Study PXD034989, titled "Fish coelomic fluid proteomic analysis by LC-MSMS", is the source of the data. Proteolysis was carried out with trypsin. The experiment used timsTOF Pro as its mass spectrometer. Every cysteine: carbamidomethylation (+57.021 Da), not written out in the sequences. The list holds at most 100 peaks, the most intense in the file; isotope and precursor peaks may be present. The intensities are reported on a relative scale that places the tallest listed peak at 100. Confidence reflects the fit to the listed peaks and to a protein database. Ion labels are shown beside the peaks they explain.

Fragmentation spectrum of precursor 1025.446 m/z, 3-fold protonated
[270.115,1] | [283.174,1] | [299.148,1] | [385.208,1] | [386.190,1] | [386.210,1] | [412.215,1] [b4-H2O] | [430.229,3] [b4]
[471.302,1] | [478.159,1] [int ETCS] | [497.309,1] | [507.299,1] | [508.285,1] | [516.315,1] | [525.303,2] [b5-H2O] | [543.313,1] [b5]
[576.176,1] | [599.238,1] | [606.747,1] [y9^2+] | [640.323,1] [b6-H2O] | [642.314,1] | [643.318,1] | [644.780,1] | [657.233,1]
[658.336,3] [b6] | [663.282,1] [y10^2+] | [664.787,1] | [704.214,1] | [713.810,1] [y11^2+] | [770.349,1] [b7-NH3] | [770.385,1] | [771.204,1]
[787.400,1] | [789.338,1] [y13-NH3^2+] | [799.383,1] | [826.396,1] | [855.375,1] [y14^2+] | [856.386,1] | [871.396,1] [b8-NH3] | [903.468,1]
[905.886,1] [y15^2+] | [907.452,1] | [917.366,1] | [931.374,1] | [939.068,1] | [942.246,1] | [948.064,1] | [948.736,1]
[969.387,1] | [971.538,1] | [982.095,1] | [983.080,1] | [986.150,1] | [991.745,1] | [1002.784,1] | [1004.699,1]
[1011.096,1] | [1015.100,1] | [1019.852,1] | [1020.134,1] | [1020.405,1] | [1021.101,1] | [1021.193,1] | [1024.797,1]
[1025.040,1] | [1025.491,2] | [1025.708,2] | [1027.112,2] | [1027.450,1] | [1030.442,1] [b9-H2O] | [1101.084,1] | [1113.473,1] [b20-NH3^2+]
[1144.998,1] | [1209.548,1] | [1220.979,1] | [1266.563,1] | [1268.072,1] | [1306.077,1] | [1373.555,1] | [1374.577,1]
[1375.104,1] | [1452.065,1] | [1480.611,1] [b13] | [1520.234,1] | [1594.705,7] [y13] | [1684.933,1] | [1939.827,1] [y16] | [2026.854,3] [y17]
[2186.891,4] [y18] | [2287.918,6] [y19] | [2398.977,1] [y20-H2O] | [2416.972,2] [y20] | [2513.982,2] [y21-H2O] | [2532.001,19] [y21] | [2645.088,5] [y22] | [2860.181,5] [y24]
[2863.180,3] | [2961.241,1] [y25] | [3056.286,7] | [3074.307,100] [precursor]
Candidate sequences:
- LTNTIDETCSETDPATINEHIDHCCK [fairly confident, 90%]
Mods: only the fixed ones | Elemental formula: C123H196N36O50S3 | Share of listed intensity explained: 79% | Bonds covered: 15 of 25 | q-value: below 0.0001 | Observed mass: 3073.316 Da